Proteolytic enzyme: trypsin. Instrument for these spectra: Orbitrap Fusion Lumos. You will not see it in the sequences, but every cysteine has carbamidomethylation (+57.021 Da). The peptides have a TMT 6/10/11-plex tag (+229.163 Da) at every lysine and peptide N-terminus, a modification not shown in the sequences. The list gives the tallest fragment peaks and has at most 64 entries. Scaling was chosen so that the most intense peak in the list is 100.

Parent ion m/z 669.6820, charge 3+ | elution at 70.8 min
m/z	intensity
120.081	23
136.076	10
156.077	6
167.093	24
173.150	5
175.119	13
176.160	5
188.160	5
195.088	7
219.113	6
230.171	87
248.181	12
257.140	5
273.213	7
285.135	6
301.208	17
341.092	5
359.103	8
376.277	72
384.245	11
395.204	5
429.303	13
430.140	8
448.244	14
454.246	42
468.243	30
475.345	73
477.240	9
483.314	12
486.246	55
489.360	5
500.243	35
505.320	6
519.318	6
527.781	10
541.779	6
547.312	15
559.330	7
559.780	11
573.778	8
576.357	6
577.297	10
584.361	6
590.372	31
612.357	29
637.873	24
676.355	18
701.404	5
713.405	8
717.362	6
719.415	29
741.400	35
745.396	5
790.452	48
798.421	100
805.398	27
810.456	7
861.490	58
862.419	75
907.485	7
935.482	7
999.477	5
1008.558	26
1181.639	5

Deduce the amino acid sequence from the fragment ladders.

Neutral mass 2006.024 Da (precursor m/z 669.6820, 3+).

Starting from water plus a proton (19.018), the y series reads from the C-terminus:
y1 376.277: +357.259 = K(+229.16)
y2 475.345: +99.068 = V
y3 590.372: +115.027 = D
y4 719.415: +129.043 = E
y5 790.452: +71.037 = A
y6 861.490: +71.038 = A
y7 1008.558: +147.068 = F
Gap from the last y ion to MH+: 998.47 = a stretch that the mass alone does not identify

b series read N-terminus first; origin at a proton (1.007):
b1 301.208: +300.201 = A with the terminal +229.16
b2 448.244: +147.036 = M(+15.99)
b3 547.312: +99.068 = V
b4 676.355: +129.043 = E
b5 805.398: +129.043 = E
b6 862.419: +57.021 = G
b7 999.477: +137.058 = H

AM[Oxidation]VEEGHFAAEDVK, calculated mass 2006.018 Da, is the peptide that was matched.

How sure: 0.99
Fragment annotation: 120.081 is imm. F; 167.093 is int(GH-CO); 195.088 is int(GH); 219.113 is int(FA); 230.171 is tag ion; 257.140 is int(HF-CO); 273.213 is a(1); 285.135 is int(HF); 301.208 is b(1); 376.277 is y(1); 384.245 is b(2)-CH4SO; 448.244 is b(2); 475.345 is y(2); 483.314 is b(3)-CH4SO; 500.243 is b(7)^2; 519.318 is a(3); 547.312 is b(3); 573.778 is b(8)^2; 590.372 is y(3); 612.357 is b(4)-CH4SO; 676.355 is b(4); 701.404 is y(4)-H2O; 719.415 is y(4); 741.400 is b(5)-CH4SO; 790.452 is y(5); 798.421 is b(6)-CH4SO; 805.398 is b(5); 861.490 is y(6); 862.419 is b(6); 935.482 is b(7)-CH4SO; 999.477 is b(7); 1008.558 is y(7)